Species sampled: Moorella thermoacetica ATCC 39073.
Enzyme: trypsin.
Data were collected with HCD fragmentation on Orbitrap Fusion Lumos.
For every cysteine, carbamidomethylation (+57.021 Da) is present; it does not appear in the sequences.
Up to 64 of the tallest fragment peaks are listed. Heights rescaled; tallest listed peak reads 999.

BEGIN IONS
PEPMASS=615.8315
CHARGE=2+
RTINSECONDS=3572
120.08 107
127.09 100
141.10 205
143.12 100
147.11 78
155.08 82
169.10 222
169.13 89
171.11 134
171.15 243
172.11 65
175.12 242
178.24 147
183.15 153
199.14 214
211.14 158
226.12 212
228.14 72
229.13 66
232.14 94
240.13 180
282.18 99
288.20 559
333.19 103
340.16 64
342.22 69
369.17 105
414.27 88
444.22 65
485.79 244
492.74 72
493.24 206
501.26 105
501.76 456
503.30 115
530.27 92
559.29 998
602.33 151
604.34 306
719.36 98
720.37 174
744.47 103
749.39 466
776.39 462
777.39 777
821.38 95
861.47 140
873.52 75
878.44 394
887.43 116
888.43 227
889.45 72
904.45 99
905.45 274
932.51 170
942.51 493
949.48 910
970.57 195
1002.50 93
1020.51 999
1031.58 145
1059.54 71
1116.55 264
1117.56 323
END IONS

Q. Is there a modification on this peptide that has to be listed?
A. No, none to report.

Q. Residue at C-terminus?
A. Arginine, R.

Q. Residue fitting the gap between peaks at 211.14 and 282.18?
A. With a residue mass of 71.04, alanine (A) matches the gap of 71.04.

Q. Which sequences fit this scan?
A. LPAAEFNELAR (probable)

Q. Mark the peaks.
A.
y1 175.12
y5 602.33
y6 749.39
y7 878.44
y8 949.48
y9 1020.51
y10 1117.56
y10^2 559.29
b2 211.14
b3 282.18
y2-17 229.13
y3-17 342.22
y9-18 1002.50
y9-18^2 501.76
a2 183.15
int. PA-28 141.10
int. PA 169.10
int. PAA 240.13
int. PAAE 369.17
immonium F 120.08